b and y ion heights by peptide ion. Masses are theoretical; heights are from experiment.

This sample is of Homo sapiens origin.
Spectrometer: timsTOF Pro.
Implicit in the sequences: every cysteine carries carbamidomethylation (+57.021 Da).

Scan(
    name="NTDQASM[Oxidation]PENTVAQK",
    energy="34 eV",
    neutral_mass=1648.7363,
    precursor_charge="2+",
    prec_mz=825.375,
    MZ=np.array([275.171, 331.125, 346.208, 459.183, 530.221, 546.325, 617.253, 660.367, 764.288, 886.463, 990.383, 1120.530, 1205.474]),
    int=np.array([45, 36, 36, 52, 46, 46, 100, 30, 32, 56, 37, 11, 26]),
    label=["y2+", "b3+", "y3+", "b4+", "b5+", "y5+", "b6+", "y6+", "b7+", "y8+", "b9+", "y10+", "b11+"]
)

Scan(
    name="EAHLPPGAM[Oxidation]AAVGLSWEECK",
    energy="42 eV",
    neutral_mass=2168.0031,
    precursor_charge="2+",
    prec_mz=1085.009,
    MZ=np.array([307.143, 338.146, 451.230, 548.283, 951.424, 1008.445]),
    int=np.array([100, 97, 99, 57, 62, 89]),
    label=["y2+", "b3+", "b4+", "b5+", "y7+", "y8+"]
)

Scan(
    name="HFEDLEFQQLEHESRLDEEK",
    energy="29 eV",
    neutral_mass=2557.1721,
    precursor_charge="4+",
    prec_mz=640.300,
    MZ=np.array([285.135, 386.169, 405.198, 520.225, 571.775, 587.762, 636.297, 642.288, 692.839, 756.868, 771.331, 820.897, 894.432, 918.399, 1046.458]),
    int=np.array([46, 73, 29, 42, 61, 34, 46, 42, 6, 54, 100, 33, 53, 20, 51]),
    label=["b2+", "b6++", "y3+", "y4+", "y9++", "b9++", "y10++", "b5+", "y11++", "y12++", "b6+", "y13++", "y14++", "b7+", "b8+"]
)

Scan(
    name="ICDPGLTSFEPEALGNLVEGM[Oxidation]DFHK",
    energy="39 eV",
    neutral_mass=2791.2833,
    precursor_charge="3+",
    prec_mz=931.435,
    MZ=np.array([274.122, 389.149, 543.223, 656.307, 688.337, 693.302, 750.324, 757.355, 836.904, 879.367, 901.425, 978.435, 991.455, 1068.999, 1091.519, 1120.498, 1154.052, 1202.578, 1217.551, 1260.092, 1417.630]),
    int=np.array([97, 91, 45, 19, 48, 84, 95, 56, 52, 100, 77, 33, 17, 67, 35, 56, 64, 52, 41, 46, 20]),
    label=["b2+", "b3+", "b5+", "b6+", "y12++", "y5+", "y6+", "b7+", "y15++", "y7+", "y16++", "y8+", "b9+", "y19++", "y9+", "b10+", "y21++", "y22++", "b11+", "y23++", "b13+"]
)

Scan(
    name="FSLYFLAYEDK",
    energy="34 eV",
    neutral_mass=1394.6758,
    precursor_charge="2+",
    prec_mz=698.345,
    MZ=np.array([235.108, 262.140, 348.192, 391.182, 511.255, 554.246, 625.283, 658.324, 738.367, 771.408, 842.445, 885.435, 1005.508, 1048.499, 1134.551, 1161.583, 1248.615, 1249.578]),
    int=np.array([17, 33, 49, 11, 33, 38, 100, 23, 30, 13, 4, 61, 12, 99, 8, 39, 25, 24]),
    label=["b2+", "y2+", "b3+", "y3+", "b4+", "y4+", "y5+", "b5+", "y6+", "b6+", "b7+", "y7+", "b8+", "y8+", "b9+", "y9+", "y10+", "b10+"]
)

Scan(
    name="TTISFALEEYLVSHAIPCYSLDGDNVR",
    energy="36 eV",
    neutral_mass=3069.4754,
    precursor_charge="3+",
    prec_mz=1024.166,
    MZ=np.array([560.279, 648.288, 788.390, 796.404, 831.922, 875.422, 888.464, 901.928, 1142.054, 1295.568]),
    int=np.array([44, 83, 40, 46, 68, 39, 30, 100, 87, 28]),
    label=["y5+", "y11++", "y7+", "b14++", "b15++", "y8+", "b16++", "y16++", "b20++", "y11+"]
)

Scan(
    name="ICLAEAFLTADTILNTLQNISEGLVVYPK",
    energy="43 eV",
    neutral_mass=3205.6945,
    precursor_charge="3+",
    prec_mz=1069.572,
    MZ=np.array([244.166, 274.122, 387.206, 407.229, 458.243, 496.277, 506.297, 587.286, 605.366, 658.323, 673.869, 718.450, 730.411, 775.471, 805.391, 837.957, 894.499, 904.514, 918.475, 991.546, 1001.565, 1019.523, 1059.078, 1090.560, 1094.597, 1104.630, 1145.120, 1201.662, 1205.587, 1218.673, 1275.197, 1306.635, 1310.715, 1346.731, 1419.719, 1459.816, 1532.803, 1674.906]),
    int=np.array([54, 29, 34, 100, 81, 36, 61, 49, 72, 72, 41, 61, 35, 36, 78, 36, 18, 52, 70, 25, 15, 47, 36, 27, 33, 39, 17, 20, 22, 4, 29, 29, 8, 22, 4, 35, 5, 7]),
    label=["y2+", "b2+", "b3+", "y3+", "b4+", "y9++", "y4+", "b5+", "y5+", "b6+", "y12++", "y6+", "y13++", "y7+", "b7+", "y15++", "y16++", "y8+", "b8+", "y9+", "y18++", "b9+", "y19++", "b10+", "y20++", "y10+", "y21++", "y22++", "b11+", "y11+", "y23++", "b12+", "y24++", "y12+", "b13+", "y13+", "b14+", "y15+"]
)

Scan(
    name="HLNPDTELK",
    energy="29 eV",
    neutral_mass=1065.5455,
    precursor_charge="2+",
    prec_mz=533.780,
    MZ=np.array([251.150, 260.197, 365.193, 490.287, 577.273, 678.321, 702.367, 807.363, 816.410, 920.447, 929.494]),
    int=np.array([100, 68, 45, 43, 39, 62, 21, 49, 17, 34, 68]),
    label=["b2+", "y2+", "b3+", "y4+", "b5+", "b6+", "y6+", "b7+", "y7+", "b8+", "y8+"]
)

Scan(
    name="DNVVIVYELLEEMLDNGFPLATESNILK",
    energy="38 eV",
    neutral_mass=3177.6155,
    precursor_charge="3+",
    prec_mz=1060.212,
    MZ=np.array([230.077, 329.146, 428.214, 541.298, 543.314, 574.356, 616.848, 640.366, 703.398, 803.430, 804.446, 875.483, 881.956, 932.472, 946.477, 1045.556, 1085.620, 1124.083, 1158.641, 1188.604, 1289.710]),
    int=np.array([72, 46, 50, 44, 100, 30, 45, 84, 45, 41, 79, 17, 35, 46, 38, 57, 32, 47, 22, 24, 4]),
    label=["b2+", "b3+", "b4+", "b5+", "y10++", "y5+", "y11++", "b6+", "y6+", "b7+", "y7+", "y8+", "y16++", "b8+", "y17++", "b9+", "y10+", "y20++", "b10+", "y21++", "y12+"]
)

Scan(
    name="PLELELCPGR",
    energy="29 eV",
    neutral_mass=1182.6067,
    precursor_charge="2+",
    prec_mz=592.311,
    MZ=np.array([211.144, 329.193, 340.187, 453.271, 489.224, 582.313, 602.308, 695.397, 731.350, 844.435, 855.428, 973.477, 1009.502, 1086.561]),
    int=np.array([48, 61, 100, 38, 73, 9, 18, 35, 79, 90, 30, 85, 17, 34]),
    label=["b2+", "y3+", "b3+", "b4+", "y4+", "b5+", "y5+", "b6+", "y6+", "y7+", "b7+", "y8+", "b9+", "y9+"]
)

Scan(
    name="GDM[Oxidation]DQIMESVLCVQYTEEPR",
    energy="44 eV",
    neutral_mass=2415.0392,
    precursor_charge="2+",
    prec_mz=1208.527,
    MZ=np.array([563.177, 631.305, 676.261, 794.368, 807.301, 922.427, 936.344, 1181.526, 1235.528]),
    int=np.array([54, 100, 76, 57, 57, 43, 75, 53, 64]),
    label=["b5+", "y5+", "b6+", "y6+", "b7+", "y7+", "b8+", "y9+", "b11+"]
)

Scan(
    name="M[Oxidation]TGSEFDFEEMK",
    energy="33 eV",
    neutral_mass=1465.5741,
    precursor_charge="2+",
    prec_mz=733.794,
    MZ=np.array([249.090, 278.153, 393.144, 407.196, 522.186, 536.238, 669.255, 683.307, 784.282, 798.334, 931.350, 945.402, 1074.445, 1161.477, 1218.498]),
    int=np.array([45, 69, 68, 59, 73, 100, 41, 26, 33, 76, 41, 76, 47, 49, 76]),
    label=["b2+", "y2+", "b4+", "y3+", "b5+", "y4+", "b6+", "y5+", "b7+", "y6+", "b8+", "y7+", "y8+", "y9+", "y10+"]
)

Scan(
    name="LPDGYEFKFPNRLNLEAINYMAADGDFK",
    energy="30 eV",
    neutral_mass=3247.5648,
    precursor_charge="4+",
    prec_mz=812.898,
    MZ=np.array([427.689, 509.221, 581.257, 652.294, 723.331, 854.371, 967.494, 1003.013, 1017.435, 1059.555, 1116.576, 1131.478, 1198.108]),
    int=np.array([72, 54, 60, 100, 27, 78, 47, 49, 52, 91, 58, 8, 64]),
    label=["y8++", "y9++", "y5+", "y6+", "y7+", "y8+", "b16++", "b17++", "y9+", "b18++", "b19++", "y10+", "b20++"]
)